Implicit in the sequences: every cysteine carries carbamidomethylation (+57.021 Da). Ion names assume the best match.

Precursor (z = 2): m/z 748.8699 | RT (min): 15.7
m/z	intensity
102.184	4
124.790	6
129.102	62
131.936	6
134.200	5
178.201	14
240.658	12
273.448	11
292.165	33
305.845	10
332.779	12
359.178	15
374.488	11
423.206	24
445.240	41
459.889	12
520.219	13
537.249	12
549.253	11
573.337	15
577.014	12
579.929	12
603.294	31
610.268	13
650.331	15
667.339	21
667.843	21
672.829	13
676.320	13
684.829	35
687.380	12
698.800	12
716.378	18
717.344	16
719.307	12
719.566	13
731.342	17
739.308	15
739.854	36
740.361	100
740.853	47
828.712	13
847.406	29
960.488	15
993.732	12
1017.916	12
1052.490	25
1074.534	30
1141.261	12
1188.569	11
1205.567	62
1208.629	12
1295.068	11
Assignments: y4 445.24, y5 573.34, y6 687.38, y7 847.41, y8 960.49, y9 1074.53, y10 1205.57, y10(2+) 603.29, y11(2+) 667.34, b2 292.17, b3 423.21, b4 537.25, b5 650.33, b8 1052.49, y1-18 129.10, b4-17 520.22, parent-18(2+) 739.85, parent-17(2+) 740.36, y11(2+) isotope 667.84
Match: YKMNICNKPSNK
Estimated confidence: confident, 99%
Modified residues: only the fixed ones | Elemental formula: C63H105N19O19S2 | Explained intensity: 56% | Bond coverage: 8 of 11

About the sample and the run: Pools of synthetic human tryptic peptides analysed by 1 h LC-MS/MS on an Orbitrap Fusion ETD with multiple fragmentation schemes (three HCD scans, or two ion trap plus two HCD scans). Recorded for this sample: run type: standard. The fragments were produced by HCD. The sample consists of synthetic peptides.